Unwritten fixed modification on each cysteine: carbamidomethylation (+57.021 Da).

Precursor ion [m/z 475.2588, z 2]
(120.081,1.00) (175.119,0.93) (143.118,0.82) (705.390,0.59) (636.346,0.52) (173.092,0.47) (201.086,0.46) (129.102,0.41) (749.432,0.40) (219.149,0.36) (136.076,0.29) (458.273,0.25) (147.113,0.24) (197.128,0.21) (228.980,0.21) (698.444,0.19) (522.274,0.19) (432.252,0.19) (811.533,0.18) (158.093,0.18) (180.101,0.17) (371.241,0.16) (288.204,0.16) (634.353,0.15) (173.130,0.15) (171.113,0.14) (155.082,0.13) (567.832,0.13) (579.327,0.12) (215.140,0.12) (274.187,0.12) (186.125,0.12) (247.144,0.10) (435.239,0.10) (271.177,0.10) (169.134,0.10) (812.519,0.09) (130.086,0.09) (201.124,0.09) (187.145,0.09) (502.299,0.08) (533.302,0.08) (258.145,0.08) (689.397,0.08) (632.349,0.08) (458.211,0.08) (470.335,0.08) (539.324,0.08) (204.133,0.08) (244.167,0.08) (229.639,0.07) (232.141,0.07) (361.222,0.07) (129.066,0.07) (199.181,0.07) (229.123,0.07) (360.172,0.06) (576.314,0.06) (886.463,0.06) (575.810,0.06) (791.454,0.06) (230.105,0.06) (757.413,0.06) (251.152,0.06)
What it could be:
  AELGFAVSR - 98%
Elemental formula: C42H68N12O13; Monoisotopic mass: 948.5029 Da; Intensity explained: 36%; Bond coverage: 6 of 8; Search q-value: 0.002; Observed mass: 948.503 Da
What each peak is: imm. F 120.081, y_1-NH3 158.093, a_2 173.092, y_1 175.119, b_2 201.086, internal-AVS 258.145, y_3 361.222, y_4 432.252, y_5 579.327, y_6 636.346, y_7 749.432

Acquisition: The sample: organism: Metallosphaera javensis; material: whole cells; treatment: none (host monoculture). The digestion used trypsin. Fragmentation was carried out by HCD, with Orbitrap Exploris 480 as the instrument.